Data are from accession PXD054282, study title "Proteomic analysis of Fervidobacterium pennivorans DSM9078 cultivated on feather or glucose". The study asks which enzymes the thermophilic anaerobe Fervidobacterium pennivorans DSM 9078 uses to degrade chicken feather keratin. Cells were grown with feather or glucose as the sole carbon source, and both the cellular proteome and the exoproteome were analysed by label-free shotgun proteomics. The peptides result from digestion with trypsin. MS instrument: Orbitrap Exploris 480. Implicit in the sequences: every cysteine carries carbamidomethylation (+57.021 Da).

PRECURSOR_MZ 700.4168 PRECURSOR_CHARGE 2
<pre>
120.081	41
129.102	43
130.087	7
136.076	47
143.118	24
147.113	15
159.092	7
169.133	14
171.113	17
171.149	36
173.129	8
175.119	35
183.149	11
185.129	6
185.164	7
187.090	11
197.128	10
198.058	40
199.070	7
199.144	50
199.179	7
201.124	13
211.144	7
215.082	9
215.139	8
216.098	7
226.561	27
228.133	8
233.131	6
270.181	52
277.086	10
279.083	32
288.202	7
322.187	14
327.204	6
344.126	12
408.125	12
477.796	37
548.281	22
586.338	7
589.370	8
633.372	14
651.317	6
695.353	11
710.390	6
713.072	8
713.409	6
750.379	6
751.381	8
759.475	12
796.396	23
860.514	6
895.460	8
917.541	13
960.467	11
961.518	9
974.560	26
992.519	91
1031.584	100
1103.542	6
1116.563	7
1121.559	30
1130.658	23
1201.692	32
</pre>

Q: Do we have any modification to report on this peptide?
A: No, nothing to report.

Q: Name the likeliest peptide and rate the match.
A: VVAVGGGTGLSTLLR (confident, 99%)

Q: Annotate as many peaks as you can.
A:
1031.584 → y11
270.181 → b3
199.144 → b2
171.149 → a2
175.119 → y1
1201.692 → y13
974.560 → y10
1130.658 → y12
917.541 → y9
759.475 → y7
589.370 → y5
228.133 → int AVG
216.098 → int GGT
288.202 → y2
327.204 → int VAVG
860.514 → y8

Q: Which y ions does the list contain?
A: y1, y2, y5, y7, y8, y9, y10, y11, y12 and y13.

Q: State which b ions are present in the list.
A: b2 and b3.

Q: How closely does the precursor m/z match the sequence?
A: Since the calculated m/z is 700.4170, the error works out to -0.3 ppm.

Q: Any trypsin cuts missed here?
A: No, none.